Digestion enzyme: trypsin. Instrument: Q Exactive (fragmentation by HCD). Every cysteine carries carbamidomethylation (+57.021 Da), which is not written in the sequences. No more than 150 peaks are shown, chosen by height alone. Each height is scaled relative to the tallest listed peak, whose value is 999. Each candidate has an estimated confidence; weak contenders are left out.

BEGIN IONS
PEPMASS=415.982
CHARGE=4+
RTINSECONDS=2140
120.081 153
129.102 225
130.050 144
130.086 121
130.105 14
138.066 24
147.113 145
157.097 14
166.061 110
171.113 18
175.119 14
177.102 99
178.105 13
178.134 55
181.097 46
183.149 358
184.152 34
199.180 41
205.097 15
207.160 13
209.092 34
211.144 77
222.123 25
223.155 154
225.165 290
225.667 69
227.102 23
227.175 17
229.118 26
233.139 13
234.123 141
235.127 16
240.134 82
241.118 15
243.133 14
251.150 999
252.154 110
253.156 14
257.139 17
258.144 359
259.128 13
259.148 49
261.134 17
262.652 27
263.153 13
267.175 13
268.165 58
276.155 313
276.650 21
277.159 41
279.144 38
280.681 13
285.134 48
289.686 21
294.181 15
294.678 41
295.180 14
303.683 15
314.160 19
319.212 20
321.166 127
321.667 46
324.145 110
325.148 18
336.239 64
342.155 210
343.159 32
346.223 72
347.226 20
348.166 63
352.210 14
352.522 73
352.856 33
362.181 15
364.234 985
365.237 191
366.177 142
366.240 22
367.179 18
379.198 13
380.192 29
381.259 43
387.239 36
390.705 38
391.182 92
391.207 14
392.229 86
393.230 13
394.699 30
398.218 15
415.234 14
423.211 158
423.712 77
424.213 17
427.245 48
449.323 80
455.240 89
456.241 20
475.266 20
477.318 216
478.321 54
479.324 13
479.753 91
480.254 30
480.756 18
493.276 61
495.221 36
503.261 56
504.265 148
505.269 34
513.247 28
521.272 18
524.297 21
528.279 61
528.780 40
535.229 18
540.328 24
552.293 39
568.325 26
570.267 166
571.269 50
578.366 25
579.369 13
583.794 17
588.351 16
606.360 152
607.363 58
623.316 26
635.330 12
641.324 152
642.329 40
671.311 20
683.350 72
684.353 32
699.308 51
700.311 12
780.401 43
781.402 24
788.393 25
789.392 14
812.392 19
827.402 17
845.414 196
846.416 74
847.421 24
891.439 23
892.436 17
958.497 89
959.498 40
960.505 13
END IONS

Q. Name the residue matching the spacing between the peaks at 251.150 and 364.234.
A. A difference of 113.084 is observed; it matches leucine or isoleucine (L/I), residue mass 113.084.

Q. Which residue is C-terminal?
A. Lysine, K.

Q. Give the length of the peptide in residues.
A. It has 14 residues.

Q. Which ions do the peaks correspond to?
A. 120.081 (immonium F) | 129.102 (y1-H2O) | 130.086 (y1-NH3) | 130.105 (y1-H2O isotope) | 147.113 (y1) | 171.113 (LG internal) | 177.102 (GF-CO internal) | 178.105 (GF-CO internal isotope) | 183.149 (PL-CO internal) | 184.152 (PL-CO internal isotope) | 199.180 (LI-CO internal) | 205.097 (GF internal) | 209.092 (EP-H2O internal) | 211.144 (PL internal) | 223.155 (a2) | 227.102 (EP internal) | 227.175 (LI internal) | 229.118 (LD internal) | 233.139 (b2-H2O) | 243.133 (IE internal) | 251.150 (b2) | 252.154 (b2 isotope) | 253.156 (b2 2nd isotope) | 257.139 (FH-CO internal) | 258.144 (y2-H2O) | 259.128 (y2-NH3) | 259.148 (y2-H2O isotope) | 268.165 (PLG internal) | 276.155 (y2) | 277.159 (y2 isotope) | 285.134 (FH internal) | 294.678 (b5-H2O^2+) | 295.180 (b5-H2O^2+ isotope) | 303.683 (b5^2+) | 321.166 (y5^2+) | 321.667 (y5^2+ isotope) | 336.239 (a3) | 342.155 (GFH internal) | 343.159 (GFH internal isotope) | 346.223 (b3-H2O) | 347.226 (b3-H2O isotope) | 352.210 (b6^2+) | 352.522 (y9^3+) | 352.856 (y9^3+ isotope) | 364.234 (b3) | 365.237 (b3 isotope) | 366.177 (HLD internal) | 366.240 (b3 2nd isotope) | 367.179 (HLD internal isotope) | 391.182 (y3) | 394.699 (y6^2+) | 398.218 (FHL internal) | 415.234 (PLGF internal) | 423.211 (y7^2+) | 423.712 (y7^2+ isotope) | 424.213 (y7^2+ 2nd isotope) | 449.323 (a4) | 455.240 (LGFH internal) | 456.241 (LGFH internal isotope) | 477.318 (b4) | 478.321 (b4 isotope) | 479.324 (b4 2nd isotope) | 479.753 (y8^2+) | 480.254 (y8^2+ isotope) | 480.756 (y8^2+ 2nd isotope) | 493.276 (HLIE internal) | 495.221 (HLDE internal) | 504.265 (y4) | 505.269 (y4 isotope) | 513.247 (FHLD internal) | 528.279 (y9^2+) | 528.780 (y9^2+ isotope) | 552.293 (PLGFH internal) | 578.366 (a5) | 579.369 (a5 isotope) | 583.794 (y10-H2O^2+) | 588.351 (b5-H2O) | 606.360 (b5) | 607.363 (b5 isotope) | 623.316 (y5-H2O) | 641.324 (y5) | 642.329 (y5 isotope) | 788.393 (y6) | 789.392 (y6 isotope) | 827.402 (y7-H2O) | 845.414 (y7) | 846.416 (y7 isotope) | 847.421 (y7 2nd isotope) | 958.497 (y8) | 959.498 (y8 isotope) | 960.505 (y8 2nd isotope)

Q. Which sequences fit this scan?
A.
1. LHLIEPLGFHLDEK: 99%

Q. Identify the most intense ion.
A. The peak at m/z 251.150 belongs to b2, i.e. the first 2 residues (LH), charge 1+.

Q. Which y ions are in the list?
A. y1, y2, y3, y4, y5, y6, y7, y8 and y9.